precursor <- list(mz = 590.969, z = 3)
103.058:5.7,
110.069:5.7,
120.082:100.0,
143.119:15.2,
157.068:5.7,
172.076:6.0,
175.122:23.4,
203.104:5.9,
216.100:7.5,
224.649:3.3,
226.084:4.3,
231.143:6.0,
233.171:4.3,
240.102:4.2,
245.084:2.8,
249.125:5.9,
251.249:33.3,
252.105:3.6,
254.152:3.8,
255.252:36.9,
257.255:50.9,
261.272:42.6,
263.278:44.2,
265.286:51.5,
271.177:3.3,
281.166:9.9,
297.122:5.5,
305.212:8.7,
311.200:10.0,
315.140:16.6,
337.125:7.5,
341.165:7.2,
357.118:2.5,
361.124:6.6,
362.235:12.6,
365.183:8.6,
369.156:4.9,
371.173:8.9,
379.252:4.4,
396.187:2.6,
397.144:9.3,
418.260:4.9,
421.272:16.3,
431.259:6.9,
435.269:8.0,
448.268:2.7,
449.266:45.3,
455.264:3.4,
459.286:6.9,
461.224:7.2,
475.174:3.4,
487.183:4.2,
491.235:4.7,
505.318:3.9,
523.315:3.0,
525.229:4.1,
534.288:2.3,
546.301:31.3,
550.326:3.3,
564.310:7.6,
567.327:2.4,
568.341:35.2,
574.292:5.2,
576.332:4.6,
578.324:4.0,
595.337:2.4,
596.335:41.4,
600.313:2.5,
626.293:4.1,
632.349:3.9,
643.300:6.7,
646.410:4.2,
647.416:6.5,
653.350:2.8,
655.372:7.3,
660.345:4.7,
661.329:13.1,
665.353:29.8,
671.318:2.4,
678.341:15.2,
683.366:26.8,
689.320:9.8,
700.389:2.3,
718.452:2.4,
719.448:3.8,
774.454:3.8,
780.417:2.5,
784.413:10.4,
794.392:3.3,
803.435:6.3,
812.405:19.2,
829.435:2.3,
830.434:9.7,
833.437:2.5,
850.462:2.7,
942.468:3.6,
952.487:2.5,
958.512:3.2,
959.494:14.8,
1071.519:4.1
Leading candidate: [+304.2071]-GSFSEQ[-17.0265]GINEFLR (0.35); or [+304.2071]-GSFSEQGIN[-17.0265]EFLR (0.35); or something else (0.30)
Too few site-determining ions to place the modification firmly.
Measured neutral mass: 1769.885 Da
Peak annotations, taking the likeliest candidate:
120.082	imm(F)
175.122	y1
271.177	y2-NH3
305.212	intact tag
362.235	b1
396.187	int. Q[-17.0265]GIN
421.272	a2
431.259	b2-H2O
435.269	y3
449.266	b2
546.301	y4-H2O
564.310	y4
568.341	a3
578.324	b3-H2O
596.335	b3
655.372	a4
660.345	y5-H2O
661.329	y5-NH3
665.353	b4-H2O
683.366	b4
784.413	a5
794.392	b5-H2O
812.405	b5
942.468	y8-NH3
959.494	y8
1071.519	y9-NH3

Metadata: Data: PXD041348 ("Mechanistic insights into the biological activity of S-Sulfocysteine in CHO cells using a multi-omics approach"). Biological source: Cricetulus griseus. Conditions of this sample: run type: fraction series; strain: CHO-K1 GS; material: cells; extract: tryptic peptides, high pH reversed-phase fraction; fraction: fraction 3. The enzyme used for digestion was trypsin. The peptides were measured on timsTOF Pro.